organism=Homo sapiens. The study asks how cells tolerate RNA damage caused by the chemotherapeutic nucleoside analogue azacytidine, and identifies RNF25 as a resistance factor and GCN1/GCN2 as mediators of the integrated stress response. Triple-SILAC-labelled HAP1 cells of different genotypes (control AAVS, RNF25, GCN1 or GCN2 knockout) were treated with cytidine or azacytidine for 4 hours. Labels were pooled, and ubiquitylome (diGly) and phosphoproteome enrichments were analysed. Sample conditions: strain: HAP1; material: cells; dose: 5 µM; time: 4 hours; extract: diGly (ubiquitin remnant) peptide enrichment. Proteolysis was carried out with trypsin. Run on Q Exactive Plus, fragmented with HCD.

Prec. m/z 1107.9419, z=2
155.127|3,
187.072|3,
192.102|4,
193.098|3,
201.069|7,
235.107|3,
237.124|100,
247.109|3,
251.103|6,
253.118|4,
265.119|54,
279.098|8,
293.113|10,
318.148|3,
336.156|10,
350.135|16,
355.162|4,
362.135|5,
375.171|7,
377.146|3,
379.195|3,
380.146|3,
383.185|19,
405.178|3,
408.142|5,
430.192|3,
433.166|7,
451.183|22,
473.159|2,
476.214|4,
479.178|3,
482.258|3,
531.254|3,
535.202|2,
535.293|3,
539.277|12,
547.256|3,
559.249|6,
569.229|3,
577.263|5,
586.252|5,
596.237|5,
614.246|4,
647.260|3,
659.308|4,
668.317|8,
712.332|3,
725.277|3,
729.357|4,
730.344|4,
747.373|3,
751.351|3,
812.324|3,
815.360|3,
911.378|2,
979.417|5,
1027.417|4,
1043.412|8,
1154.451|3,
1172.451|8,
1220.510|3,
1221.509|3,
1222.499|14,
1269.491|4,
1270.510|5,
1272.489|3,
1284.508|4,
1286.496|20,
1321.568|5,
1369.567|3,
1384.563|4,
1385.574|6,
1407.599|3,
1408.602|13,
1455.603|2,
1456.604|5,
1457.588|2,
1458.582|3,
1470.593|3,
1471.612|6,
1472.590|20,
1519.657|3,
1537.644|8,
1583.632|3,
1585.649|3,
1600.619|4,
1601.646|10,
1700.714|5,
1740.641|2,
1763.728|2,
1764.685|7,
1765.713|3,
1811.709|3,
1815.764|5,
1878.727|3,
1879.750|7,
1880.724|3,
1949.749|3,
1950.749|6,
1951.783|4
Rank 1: TYADYESVNEC[+125.0477]M[+15.9949]EGVC[+125.0477]K[+8.0142]
Conf.: probable, 90%
Alternative assignments: n/a
Peak labels: 237.12 a2; 265.12 b2; 451.18 b4; 1286.50 y9; 1472.59 y11; 383.19 y2; 350.14 int. YAD; 1222.50 y9-CH4SO; 1408.60 y11-CH4SO; 539.28 y4; 293.11 int. YE; 1601.65 y12; 336.16 b3; 1043.41 b9; 1537.64 y12-CH4SO; 279.10 int. DY; 1172.45 b10; 668.32 y5; 1879.75 y14; 1764.69 y13; 433.17 b4-H2O; 1950.75 y15; 1385.57 y10; 251.10 int. DY-CO; 979.42 y7-CH4SO; 586.25 a5; 1321.57 y10-CH4SO; 1700.71 y13-CH4SO; 408.14 int. DYE; 596.24 b5-H2O; 362.14 int. YES-H2O; 614.25 b5; 1269.49 y9-NH3; 815.36 y6; 235.11 int. YA; 380.15 int. YES; 479.18 int. ADYE; 1583.63 y12-H2O; 187.07 int. AD; 812.32 b7-H2O; 430.19 int. ESVN; 1154.45 b10-H2O; 725.28 b6-H2O; 318.15 b3-H2O; 155.13 y1; 751.35 y6-CH4SO; 482.26 y3; 247.11 b2-H2O; 911.38 b8-H2O